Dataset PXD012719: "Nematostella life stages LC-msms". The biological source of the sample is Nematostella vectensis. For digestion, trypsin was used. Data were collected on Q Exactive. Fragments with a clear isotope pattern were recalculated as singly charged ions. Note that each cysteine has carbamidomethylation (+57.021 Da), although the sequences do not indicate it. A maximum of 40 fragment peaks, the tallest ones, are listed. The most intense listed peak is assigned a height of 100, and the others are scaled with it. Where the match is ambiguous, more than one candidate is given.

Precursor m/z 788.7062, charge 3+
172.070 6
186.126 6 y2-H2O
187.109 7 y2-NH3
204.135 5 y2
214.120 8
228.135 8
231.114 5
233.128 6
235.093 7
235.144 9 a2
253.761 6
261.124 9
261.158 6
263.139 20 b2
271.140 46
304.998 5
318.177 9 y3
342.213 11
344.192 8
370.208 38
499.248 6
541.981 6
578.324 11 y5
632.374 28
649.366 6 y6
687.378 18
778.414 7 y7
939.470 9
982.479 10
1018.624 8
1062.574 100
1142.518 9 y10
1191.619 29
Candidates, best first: {"YVFPLDDMAAVCGFEAFINGK": "90%"}
Mods: only the fixed ones; Calculated mass: 2363.0966 Da; Precursor error: +0.1 ppm; Explained intensity: 19%; Cleavages seen: 7 of 20; From protein: Poly [ADP-ribose] polymerase (NEMVEDRAFT_v1g88877, A7RPC2); Position in protein: 440-460; Protein's organism: Nematostella vectensis